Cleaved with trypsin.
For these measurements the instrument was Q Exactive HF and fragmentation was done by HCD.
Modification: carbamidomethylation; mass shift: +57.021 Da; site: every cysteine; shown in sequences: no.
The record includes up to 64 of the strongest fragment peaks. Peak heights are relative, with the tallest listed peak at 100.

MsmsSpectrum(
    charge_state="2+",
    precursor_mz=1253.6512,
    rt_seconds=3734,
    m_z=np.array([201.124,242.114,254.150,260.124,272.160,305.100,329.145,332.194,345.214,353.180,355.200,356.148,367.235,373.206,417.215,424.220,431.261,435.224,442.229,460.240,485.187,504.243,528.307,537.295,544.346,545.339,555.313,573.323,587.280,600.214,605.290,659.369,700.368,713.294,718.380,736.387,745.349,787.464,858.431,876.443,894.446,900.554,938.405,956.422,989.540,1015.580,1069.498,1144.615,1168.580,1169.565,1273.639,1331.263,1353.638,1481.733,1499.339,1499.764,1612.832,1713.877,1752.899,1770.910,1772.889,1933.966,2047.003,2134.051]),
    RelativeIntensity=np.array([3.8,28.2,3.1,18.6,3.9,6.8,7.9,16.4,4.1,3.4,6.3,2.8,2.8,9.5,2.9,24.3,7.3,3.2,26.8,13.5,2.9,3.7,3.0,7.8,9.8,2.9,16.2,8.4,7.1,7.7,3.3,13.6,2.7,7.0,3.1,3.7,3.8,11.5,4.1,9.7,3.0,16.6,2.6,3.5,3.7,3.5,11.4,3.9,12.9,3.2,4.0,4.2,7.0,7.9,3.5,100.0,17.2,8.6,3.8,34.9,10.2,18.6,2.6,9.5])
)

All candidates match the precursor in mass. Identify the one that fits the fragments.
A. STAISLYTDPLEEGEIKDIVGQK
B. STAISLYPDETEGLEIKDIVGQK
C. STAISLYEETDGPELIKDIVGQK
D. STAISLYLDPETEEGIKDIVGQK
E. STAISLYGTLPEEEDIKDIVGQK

Candidate E, STAISLYGTLPEEEDIKDIVGQK.

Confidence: secure
Assigned peaks:
m/z 332.194: y3 +GQK
m/z 431.261: y4 +V
m/z 544.346: y5 +I
m/z 659.369: y6 +D
m/z 787.464: y7 +K
m/z 900.554: y8 +I
m/z 1015.580: y9 +D
m/z 1144.615: y10 +E
m/z 1273.639: y11 +E
m/z 1499.764: y13 +PE
m/z 1612.832: y14 +L
m/z 1713.877: y15 +T
m/z 1770.910: y16 +G
m/z 1933.966: y17 +Y
m/z 2134.051: y19 +SL
m/z 260.124: b3 +STA
m/z 373.206: b4 +I
m/z 460.240: b5 +S
m/z 573.323: b6 +L
m/z 736.387: b7 +Y
m/z 894.446: b9 +GT
m/z 1481.733: y13-H2O
m/z 1752.899: y16-H2O
m/z 242.114: b3-H2O
m/z 355.200: b4-H2O
m/z 442.229: b5-H2O
m/z 555.313: b6-H2O
m/z 718.380: b7-H2O
m/z 876.443: b9-H2O
m/z 989.540: b10-H2O
m/z 345.214: a4
m/z 201.124: IS internal
m/z 254.150: AIS-H2O internal
m/z 272.160: AIS internal
m/z 435.224: LYGT internal
m/z 485.187: PEEE internal
m/z 600.214: PEEED internal
m/z 713.294: PEEEDI internal